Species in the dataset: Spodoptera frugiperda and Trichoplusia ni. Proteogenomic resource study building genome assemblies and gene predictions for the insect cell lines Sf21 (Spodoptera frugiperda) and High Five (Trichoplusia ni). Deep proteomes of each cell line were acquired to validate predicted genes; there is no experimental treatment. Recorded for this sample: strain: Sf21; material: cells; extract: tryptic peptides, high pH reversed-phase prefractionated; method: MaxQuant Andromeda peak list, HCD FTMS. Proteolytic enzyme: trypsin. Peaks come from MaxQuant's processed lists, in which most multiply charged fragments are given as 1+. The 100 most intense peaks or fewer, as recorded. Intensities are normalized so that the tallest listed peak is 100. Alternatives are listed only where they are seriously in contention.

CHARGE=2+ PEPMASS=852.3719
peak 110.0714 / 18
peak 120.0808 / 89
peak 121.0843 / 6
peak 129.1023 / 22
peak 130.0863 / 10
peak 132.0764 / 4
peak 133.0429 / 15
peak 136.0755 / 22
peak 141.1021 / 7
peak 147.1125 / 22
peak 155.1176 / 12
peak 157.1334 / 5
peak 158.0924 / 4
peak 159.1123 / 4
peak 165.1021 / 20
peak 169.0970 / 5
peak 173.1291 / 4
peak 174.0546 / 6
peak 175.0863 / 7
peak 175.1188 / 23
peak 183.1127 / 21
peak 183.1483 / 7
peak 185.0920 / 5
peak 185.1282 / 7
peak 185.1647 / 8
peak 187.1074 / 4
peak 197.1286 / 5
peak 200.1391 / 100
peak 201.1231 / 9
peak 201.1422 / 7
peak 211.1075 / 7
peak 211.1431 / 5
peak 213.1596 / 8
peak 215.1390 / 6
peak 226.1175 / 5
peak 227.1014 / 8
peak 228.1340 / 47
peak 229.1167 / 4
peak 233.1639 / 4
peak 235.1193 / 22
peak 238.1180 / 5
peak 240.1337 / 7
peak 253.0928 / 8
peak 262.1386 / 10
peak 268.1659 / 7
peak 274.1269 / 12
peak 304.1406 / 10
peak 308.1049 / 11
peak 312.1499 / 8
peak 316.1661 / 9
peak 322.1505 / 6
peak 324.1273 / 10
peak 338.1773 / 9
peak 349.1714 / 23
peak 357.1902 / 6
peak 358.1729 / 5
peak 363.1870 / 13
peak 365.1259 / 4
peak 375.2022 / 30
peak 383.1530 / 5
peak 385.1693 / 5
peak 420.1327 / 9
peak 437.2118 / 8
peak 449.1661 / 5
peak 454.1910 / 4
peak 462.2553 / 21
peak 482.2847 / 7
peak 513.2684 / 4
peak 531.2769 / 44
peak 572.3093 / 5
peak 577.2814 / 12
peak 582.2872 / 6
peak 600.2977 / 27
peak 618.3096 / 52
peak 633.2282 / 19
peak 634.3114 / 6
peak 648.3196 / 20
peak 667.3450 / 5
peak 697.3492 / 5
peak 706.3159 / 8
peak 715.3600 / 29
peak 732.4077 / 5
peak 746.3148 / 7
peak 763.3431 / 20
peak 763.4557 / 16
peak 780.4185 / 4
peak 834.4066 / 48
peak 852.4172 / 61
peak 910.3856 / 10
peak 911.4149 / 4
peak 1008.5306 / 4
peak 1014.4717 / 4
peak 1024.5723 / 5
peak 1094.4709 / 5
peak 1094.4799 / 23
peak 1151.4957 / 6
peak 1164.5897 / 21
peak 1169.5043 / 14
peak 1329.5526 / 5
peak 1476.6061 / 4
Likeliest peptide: NLFC(cam)GW(ox)FDADLSDK
Estimated probability: 70%
Lower-ranked matches: none in contention
Measured neutral mass: 1702.729 Da
Assigned peaks:
a2	200.14
F immonium	120.08
b2	228.13
b3	375.20
y9-H2O	1094.48
y3	349.17
y1-H2O	129.10
y1	147.11
y4	462.26
y6	648.32
y7	763.34
C(cam) immonium	133.04
y10	1169.50
y5	577.28
y2	262.14
y1-NH3	130.09
internal C(cam)GW(ox)	420.13
a2 isotope	201.14
y7-NH3	746.31
b2-NH3	211.11
b3-H2O	357.19
F immonium isotope	121.08
y10-H2O	1151.50
internal FDAD	449.17
b3-NH3	358.17
y12	1476.61
internal FC(cam)G	365.13